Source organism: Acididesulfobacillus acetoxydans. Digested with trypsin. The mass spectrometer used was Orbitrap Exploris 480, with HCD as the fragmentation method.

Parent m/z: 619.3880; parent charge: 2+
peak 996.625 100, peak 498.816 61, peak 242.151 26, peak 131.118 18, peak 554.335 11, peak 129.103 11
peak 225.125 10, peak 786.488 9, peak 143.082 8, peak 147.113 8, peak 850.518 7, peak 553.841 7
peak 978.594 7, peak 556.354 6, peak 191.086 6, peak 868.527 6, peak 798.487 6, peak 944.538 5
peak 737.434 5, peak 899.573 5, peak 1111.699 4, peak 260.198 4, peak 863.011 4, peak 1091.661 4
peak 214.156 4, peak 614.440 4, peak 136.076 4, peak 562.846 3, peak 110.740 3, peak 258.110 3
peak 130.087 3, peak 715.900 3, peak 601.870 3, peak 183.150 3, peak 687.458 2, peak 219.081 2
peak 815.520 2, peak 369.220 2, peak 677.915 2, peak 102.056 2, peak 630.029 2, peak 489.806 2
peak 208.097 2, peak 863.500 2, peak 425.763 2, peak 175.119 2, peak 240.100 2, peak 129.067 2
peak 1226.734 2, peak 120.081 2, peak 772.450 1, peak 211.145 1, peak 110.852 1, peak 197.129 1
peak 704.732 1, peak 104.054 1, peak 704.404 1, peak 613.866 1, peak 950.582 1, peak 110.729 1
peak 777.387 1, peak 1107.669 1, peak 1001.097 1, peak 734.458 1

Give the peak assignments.
y1 147.11; y2 260.20; y5 614.44; y7 786.49; y8 899.57; y9 996.63; y9²⁺ 498.82; y10²⁺ 562.85; b2 242.15; b10 1091.66; y1-H2O 129.10; y1-NH3 130.09; y9-H2O²⁺ 489.81; y10-H2O²⁺ 553.84; y10-NH3²⁺ 554.34; b2-NH3 225.13; a2 214.16; internal PL-CO 183.15; internal PL 211.15

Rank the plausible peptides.
IQPLGDRVVIK
Reliability: 0.99